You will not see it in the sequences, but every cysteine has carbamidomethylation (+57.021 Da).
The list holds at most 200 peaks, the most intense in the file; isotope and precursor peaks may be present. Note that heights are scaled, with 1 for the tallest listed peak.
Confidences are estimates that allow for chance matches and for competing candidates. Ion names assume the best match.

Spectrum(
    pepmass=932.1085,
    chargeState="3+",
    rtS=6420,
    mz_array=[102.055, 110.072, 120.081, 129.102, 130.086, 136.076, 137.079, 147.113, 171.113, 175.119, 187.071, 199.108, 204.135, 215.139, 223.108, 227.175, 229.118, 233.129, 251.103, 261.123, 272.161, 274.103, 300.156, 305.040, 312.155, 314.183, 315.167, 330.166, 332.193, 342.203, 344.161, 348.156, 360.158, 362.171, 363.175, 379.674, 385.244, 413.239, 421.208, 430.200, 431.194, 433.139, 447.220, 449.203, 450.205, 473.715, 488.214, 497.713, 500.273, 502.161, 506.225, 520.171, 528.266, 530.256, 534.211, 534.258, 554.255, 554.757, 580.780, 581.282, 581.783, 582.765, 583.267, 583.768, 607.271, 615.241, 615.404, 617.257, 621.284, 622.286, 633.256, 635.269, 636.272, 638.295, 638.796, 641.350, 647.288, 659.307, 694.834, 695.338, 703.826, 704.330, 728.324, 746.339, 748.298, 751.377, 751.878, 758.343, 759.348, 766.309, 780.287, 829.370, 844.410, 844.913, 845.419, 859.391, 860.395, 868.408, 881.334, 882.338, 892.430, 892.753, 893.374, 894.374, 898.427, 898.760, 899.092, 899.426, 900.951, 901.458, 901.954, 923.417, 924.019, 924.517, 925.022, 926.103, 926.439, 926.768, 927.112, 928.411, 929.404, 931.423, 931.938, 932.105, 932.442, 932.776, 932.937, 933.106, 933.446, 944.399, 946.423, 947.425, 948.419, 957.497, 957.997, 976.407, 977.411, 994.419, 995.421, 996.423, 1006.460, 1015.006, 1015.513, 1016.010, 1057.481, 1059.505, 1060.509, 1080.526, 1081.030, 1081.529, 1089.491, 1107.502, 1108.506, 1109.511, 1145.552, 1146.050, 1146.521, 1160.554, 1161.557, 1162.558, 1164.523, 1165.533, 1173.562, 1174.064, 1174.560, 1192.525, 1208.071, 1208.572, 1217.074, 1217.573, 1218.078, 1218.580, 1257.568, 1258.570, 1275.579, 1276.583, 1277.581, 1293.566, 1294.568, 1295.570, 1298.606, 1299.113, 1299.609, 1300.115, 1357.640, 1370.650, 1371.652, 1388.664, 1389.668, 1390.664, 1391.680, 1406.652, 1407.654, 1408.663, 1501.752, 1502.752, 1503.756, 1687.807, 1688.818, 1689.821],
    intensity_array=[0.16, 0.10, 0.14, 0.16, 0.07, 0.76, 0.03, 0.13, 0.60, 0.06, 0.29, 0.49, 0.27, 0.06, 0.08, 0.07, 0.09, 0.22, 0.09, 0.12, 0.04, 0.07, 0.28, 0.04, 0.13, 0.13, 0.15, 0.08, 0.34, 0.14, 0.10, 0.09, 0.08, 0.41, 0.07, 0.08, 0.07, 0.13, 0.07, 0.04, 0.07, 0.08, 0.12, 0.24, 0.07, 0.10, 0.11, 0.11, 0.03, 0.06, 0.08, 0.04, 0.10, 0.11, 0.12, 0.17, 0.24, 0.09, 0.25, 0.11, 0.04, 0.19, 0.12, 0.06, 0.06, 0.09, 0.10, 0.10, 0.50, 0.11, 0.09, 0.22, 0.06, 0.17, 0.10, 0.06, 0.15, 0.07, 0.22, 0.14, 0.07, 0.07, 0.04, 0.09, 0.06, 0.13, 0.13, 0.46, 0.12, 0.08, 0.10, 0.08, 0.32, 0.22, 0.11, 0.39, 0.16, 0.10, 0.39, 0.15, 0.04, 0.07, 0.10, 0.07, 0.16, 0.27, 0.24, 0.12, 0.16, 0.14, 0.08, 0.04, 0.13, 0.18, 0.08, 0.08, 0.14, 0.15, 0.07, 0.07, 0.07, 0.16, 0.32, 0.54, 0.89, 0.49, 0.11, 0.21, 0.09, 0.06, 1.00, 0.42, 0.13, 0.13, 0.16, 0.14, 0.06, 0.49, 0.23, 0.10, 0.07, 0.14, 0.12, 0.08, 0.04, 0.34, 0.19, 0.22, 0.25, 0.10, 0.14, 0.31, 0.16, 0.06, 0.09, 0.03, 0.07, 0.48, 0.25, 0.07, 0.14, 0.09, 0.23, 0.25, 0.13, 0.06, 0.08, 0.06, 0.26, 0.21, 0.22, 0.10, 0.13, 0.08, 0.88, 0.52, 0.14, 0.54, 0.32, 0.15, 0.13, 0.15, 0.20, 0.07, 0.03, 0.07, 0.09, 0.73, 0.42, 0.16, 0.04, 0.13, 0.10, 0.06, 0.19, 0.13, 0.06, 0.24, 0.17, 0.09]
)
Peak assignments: y1 147.113, y2 204.135, y3 332.193, y4 447.220, y6 621.284, y7 758.343, y7^2+ 379.674, y8 859.391, y8^2+ 430.200, y9 946.423, y9^2+ 473.715, y10 1059.505, y10^2+ 530.256, y11 1160.554, y11^2+ 580.780, y12 1275.579, y12^2+ 638.295, y13 1388.664, y13^2+ 694.834, y14 1501.752, y14^2+ 751.377, y16 1687.807, y16^2+ 844.410, y17^2+ 900.951, y18^2+ 957.497, y19^2+ 1015.006, y20^2+ 1080.526, y22^2+ 1173.562, y23^2+ 1217.074, y24^2+ 1298.606, b2 199.108, b3 362.171, b4 449.203, b5 506.225, b6 635.269, b7 766.309, b8 881.334, b9 994.419, b10 1107.502, b11 1164.523, b12 1293.566, b13 1406.652, y1-H2O 129.102, y1-NH3 130.086, y3-H2O 314.183, y3-NH3 315.167, y9-H2O 928.411, y9-NH3 929.404, y12-H2O 1257.568, y13-H2O 1370.650, y23-H2O^2+ 1208.071, b3-H2O 344.161, b4-H2O 431.194, b5-H2O 488.214, b6-H2O 617.257, b7-H2O 748.298, b9-H2O 976.407, b10-H2O 1089.491, b11-H2O 1146.521, a2 171.113, a4 421.208, a6 607.271, prec-H2O^3+ 926.103, prec^3+ 932.105, GE internal 187.071, TL internal 215.139, YS-CO internal 223.108, LL internal 227.175, DL internal 229.118, YS internal 251.103, SGE internal 274.103, LGE internal 300.156, LDT-H2O internal 312.155, LDT internal 330.166, DLL internal 342.203, MDL internal 360.158, LLGE internal 413.239, GEMD internal 433.139, E immonium 102.055, H immonium 110.072, Y immonium 136.076, Y immonium 13C 137.079, b3 13C 363.175, b4 13C 450.205, y11^2+ 13C 581.282, y11^2+ 13C2 581.783, y6 13C 622.286, b6 13C 636.272, y12^2+ 13C 638.796, y13^2+ 13C 695.338, y14^2+ 13C 751.878, y7 13C 759.348, y16^2+ 13C 844.913, y16^2+ 13C2 845.419, y8 13C 860.395, b8 13C 882.338, y17^2+ 13C 901.458, y17^2+ 13C2 901.954, prec-H2O^3+ 13C 926.439, prec-H2O^3+ 13C2 926.768, prec^3+ 13C 932.442, prec^3+ 13C2 932.776, prec^3+ 13C3 933.106, y9 13C 947.425, y18^2+ 13C 957.997, b9-H2O 13C 977.411, b9 13C 995.421, b9 13C2 996.423, y19^2+ 13C 1015.513, y19^2+ 13C2 1016.010, y10 13C 1060.509, y20^2+ 13C 1081.030, y20^2+ 13C2 1081.529, b10 13C 1108.506, b10 13C2 1109.511, y11 13C 1161.557, y11 13C2 1162.558, b11 13C 1165.533, y22^2+ 13C 1174.064, y22^2+ 13C2 1174.560, y23-H2O^2+ 13C 1208.572, y23^2+ 13C 1217.573, y23^2+ 13C2 1218.078, y23^2+ 13C3 1218.580, y12-H2O 13C 1258.570, y12 13C 1276.583, y12 13C2 1277.581, b12 13C 1294.568, b12 13C2 1295.570, y24^2+ 13C 1299.113, y24^2+ 13C2 1299.609, y24^2+ 13C3 1300.115, y13-H2O 13C 1371.652, y13 13C 1389.668, y13 13C2 1390.664, y13 13C3 1391.680, b13 13C 1407.654, b13 13C2 1408.663, y14 13C 1502.752, y14 13C2 1503.756, y16 13C 1688.818, y16 13C2 1689.821
Potential peptides:
  PTYSGEMDLLGEILDTLSTHSSDQGK 65%
  TPYSGEMDLLGEILDTLSTHSSDQGK 10%
Neutral mass: 2793.304 Da

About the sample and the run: The sample under study is from Homo sapiens. The sample: material: kidney tissue; method: LC-MS/MS, Q Exactive HF. The proteins had been digested by trypsin. Fragmented by HCD.